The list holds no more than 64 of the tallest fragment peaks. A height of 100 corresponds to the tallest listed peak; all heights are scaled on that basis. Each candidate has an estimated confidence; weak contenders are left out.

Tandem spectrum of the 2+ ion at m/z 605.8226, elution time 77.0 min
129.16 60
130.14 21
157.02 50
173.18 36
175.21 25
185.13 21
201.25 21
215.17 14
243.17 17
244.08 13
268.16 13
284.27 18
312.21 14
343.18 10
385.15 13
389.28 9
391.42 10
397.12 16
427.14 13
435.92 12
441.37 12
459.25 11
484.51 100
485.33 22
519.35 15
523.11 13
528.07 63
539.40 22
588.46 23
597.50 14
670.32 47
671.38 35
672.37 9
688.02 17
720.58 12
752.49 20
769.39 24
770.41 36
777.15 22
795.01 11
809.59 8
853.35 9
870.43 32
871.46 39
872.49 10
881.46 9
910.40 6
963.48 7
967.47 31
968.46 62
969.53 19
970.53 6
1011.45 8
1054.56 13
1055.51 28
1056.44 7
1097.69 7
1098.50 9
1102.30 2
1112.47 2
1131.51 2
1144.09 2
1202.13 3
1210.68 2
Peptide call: GVSPTVMNLHR [99%]
Modified residues: none
Elemental formula: C51H87N17O15S
Monoisotopic mass: 1209.6288 Da
Precursor error: +1.5 ppm
Termini: one end was not made by the enzyme
Peak annotations: 484.51 is y8²⁺ | 528.07 is y9²⁺ | 129.16 is a2 | 157.02 is b2 | 670.32 is y5 | 870.43 is y7 | 967.47 is y8 | 175.21 is y1 | 769.39 is y6 | 539.40 is y4 | 312.21 is y2 | 244.08 is b3 | 385.15 is y6²⁺ | 1054.56 is y9 | 435.92 is y7²⁺ | 881.46 is b9-H2O

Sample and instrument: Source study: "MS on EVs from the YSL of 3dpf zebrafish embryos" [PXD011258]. This one is from Danio rerio. The sample: material: extracellular vesicles. Digestion protease: trypsin. Spectra were acquired by HCD fragmentation; the instrument was LTQ Orbitrap. Fragment m/z values are accurate only to about 0.5.